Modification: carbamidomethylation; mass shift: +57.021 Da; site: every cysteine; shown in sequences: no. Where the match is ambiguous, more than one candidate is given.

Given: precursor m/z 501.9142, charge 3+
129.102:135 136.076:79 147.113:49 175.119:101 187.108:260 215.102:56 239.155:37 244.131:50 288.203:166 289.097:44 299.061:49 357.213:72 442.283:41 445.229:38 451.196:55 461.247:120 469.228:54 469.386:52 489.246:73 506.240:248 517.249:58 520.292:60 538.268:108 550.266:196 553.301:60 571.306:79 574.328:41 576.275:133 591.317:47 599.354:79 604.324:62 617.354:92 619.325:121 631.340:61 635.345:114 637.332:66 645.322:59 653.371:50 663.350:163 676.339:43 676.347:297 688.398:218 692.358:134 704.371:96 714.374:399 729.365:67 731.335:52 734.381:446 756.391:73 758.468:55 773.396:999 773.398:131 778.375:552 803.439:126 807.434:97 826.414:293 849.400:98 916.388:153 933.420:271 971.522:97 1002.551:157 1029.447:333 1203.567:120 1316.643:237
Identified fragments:
mz,ion
676.347,y6
933.420,y8
187.108,a2
506.240,y4
916.388,y8-NH3
129.102,y1-H2O
773.398,y7
619.325,y5
571.306,b5
357.213,DKL internal
553.301,b5-H2O
645.322,y11^2
215.102,b2
731.335,b6
147.113,y1
What it could be:
1. DVDKLCPGLCQAK, 99%
Mods: only the fixed ones; Chemical formula: C62H106N18O21S2; Calculated mass: 1502.7221 Da; Explained intensity: 23%; Protein: Golgi apparatus protein 1 (CHLRE_12g512000v5, A0A2K3D2H8); Protein positions: 691-703; Protein's organism: Chlamydomonas reinhardtii

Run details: Species: Chlamydomonas reinhardtii. Conditions of this sample: material: cells, membrane-enriched pellet; treatment: UV-B; time: 16 h; medium: High Salt Medium. The peptides result from digestion with trypsin. Mass spectrometer used: Q Exactive HF.